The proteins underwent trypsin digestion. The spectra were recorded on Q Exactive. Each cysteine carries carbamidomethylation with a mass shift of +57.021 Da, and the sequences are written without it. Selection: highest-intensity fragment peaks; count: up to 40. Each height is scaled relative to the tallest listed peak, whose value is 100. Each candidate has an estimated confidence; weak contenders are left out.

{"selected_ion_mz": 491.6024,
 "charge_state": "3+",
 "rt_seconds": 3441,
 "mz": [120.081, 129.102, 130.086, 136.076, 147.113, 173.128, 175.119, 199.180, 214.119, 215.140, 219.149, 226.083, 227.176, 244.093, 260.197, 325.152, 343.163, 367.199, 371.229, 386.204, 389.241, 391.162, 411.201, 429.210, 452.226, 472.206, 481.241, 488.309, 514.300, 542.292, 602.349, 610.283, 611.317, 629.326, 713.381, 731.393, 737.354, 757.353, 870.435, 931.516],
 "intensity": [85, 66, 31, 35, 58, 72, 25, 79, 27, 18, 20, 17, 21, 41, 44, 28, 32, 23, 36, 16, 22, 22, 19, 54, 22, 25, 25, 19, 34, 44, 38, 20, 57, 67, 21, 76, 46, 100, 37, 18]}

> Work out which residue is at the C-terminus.
Lysine [K].

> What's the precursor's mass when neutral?
Neutral mass = 3 × (m/z − 1.00728) = 1471.785 Da.

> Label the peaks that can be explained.
129.102: y(1)-H2O
130.086: y(1)-NH3
147.113: y(1)
226.083: internal-GGE-H2O
244.093: internal-GGE
260.197: y(2)
325.152: internal-ENV-H2O
343.163: internal-ENV
371.229: y(3)-H2O
389.241: y(3)
411.201: b(5)-H2O
429.210: b(5)
472.206: internal-ENVE
488.309: y(4)
514.300: a(6)
542.292: b(6)
602.349: y(5)
611.317: b(7)-H2O
629.326: b(7)
713.381: y(6)-H2O
731.393: y(6)
931.516: y(8)

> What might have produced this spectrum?
KGGEGISIENVEIK (confidence 99%)

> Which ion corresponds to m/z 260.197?
That peak, m/z 260.197, is y(2): the last 2 residues (IK), charge 1+.